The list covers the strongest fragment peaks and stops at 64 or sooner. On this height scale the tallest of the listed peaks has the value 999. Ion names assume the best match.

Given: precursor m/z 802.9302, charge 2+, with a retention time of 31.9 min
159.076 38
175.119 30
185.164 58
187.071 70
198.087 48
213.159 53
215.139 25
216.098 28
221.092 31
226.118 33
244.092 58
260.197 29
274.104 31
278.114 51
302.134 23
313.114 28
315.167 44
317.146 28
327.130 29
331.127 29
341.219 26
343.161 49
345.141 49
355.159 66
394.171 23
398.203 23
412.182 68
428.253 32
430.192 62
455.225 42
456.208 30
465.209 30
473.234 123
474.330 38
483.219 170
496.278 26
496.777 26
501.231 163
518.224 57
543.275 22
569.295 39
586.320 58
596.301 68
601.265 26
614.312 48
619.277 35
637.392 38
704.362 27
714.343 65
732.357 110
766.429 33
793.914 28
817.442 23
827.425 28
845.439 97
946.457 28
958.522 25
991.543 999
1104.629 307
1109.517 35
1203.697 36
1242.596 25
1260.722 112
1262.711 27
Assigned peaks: 159.076 b2, 185.164 internal VI-CO, 187.071 internal GE, 198.087 b3-H2O, 213.159 internal VI, 215.139 internal TL, 216.098 b3, 226.118 internal PQ, 244.092 internal GEG, 260.197 y2, 274.104 internal SGE, 317.146 a4, 327.130 b4-H2O, 331.127 internal SGEG, 343.161 internal GEGV, 345.141 b4, 355.159 internal PQE, 473.234 a6, 474.330 y4, 483.219 b6-H2O, 496.278 y8++, 496.777 y8++ isotope, 501.231 b6, 518.224 internal PQEY, 586.320 a7, 596.301 b7-H2O, 614.312 b7, 619.277 internal PQEYT, 637.392 y5, 732.357 internal PQEYTL, 766.429 y6, 991.543 y8, 1104.629 y9, 1203.697 y10, 1260.722 y11
Proposed peptide: ASGEGVIPQEYTLIK
Assignment confidence: firm
Intensity explained: 75%
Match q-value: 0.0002
Measured neutral mass: 1603.846 Da
Residues whose order the peaks leave open: A1-S2, P8-Q9, T12-L13, I14-K15

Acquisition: This one is from Nicotiana benthamiana. Recorded for this sample: material: leaf; treatment: biotin labelling; time: 2 h; extract: streptavidin enrichment of biotinylated proteins. Proteolysis: trypsin. How were the spectra acquired? On Q Exactive, using HCD.